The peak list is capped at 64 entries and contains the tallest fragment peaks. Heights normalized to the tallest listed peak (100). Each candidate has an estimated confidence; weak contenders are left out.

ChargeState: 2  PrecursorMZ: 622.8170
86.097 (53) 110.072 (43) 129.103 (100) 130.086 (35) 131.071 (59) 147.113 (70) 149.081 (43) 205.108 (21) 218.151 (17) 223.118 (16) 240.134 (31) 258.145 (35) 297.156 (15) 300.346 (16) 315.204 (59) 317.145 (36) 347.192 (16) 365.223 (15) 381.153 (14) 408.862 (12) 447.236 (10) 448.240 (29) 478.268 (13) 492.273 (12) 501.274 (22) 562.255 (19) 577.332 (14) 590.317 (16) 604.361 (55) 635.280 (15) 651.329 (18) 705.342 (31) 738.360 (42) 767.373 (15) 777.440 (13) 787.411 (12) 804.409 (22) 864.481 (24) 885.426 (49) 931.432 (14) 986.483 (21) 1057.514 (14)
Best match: DQHSSLVYPAK (99%)
Chemical formula: C55H85N15O18
Calculated mass: 1243.6197 Da
Precursor mass error: -0.2 ppm
Explained intensity: 42%
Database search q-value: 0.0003
Protein match: Kelch domain-containing protein, putative (PF3D7_1468100, Q8IKF6)
Observed mass: 1243.619 Da
Order taken from the database: D1-Q2, S5-L6
Marked peaks:
ion	m/z
imm(L/I)	86.097
imm(H)	110.072
y_1-H2O	129.103
y_1-NH3	130.086
y_1	147.113
y_2	218.151
y_3	315.204
b_3	381.153
y_4	478.268
y_9-H2O 2+	492.273
y_9 2+	501.274
y_5	577.332
b_7	767.373
y_7	777.440
y_8	864.481

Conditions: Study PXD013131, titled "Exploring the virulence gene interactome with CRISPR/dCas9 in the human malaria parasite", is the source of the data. Source species: Plasmodium falciparum 3D7. Experimental condition: strain: 3D7. Digest: trypsin. Measured on Q Exactive HF-X (HCD).